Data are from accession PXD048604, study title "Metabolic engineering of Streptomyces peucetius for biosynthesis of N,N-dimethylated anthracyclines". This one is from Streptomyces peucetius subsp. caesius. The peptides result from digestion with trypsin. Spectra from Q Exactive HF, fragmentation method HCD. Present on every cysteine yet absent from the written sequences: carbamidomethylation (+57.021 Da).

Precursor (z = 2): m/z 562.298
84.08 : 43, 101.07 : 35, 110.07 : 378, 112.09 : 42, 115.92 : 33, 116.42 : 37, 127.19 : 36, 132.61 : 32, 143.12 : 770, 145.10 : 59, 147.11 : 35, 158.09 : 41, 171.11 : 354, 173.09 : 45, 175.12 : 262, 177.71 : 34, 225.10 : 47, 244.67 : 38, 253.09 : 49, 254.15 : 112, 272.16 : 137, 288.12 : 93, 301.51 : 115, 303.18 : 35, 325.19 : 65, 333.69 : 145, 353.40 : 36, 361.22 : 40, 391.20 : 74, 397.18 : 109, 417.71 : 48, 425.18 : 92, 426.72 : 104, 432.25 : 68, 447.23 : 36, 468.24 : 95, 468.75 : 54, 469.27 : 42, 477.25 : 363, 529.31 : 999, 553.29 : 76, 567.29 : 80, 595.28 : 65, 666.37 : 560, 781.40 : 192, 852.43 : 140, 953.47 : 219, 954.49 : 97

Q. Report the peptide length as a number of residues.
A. 11 amino acid residues.

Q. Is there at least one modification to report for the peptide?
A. No, there is none to report.

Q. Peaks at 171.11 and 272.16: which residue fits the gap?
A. The spacing of 101.05 matches threonine (T), whose residue mass is 101.05.

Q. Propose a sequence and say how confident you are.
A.
- AVTADHPASVR [99%]

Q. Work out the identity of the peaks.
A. 529.31 [y5]; 143.12 [a2]; 666.37 [y6]; 110.07 [H immonium]; 477.25 [y9^2]; 171.11 [b2]; 175.12 [y1]; 953.47 [y9]; 781.40 [y7]; 333.69 [y6^2]; 852.43 [y8]; 272.16 [b3]; 254.15 [b3-18]; 426.72 [y8^2]; 468.24 [y9-18^2]; 288.12 [internal TAD]; 425.18 [internal TADH]; 567.29 [a6]; 553.29 [precursor-18^2]; 391.20 [y7^2]; 432.25 [y4]; 595.28 [b6]; 325.19 [b4-18]; 145.10 [internal TA-28]; 253.09 [internal DH]; 417.71 [y8-18^2]; 225.10 [internal DH-28]; 173.09 [internal TA]; 112.09 [R-17 immonium]; 158.09 [y1-17]; 361.22 [y3]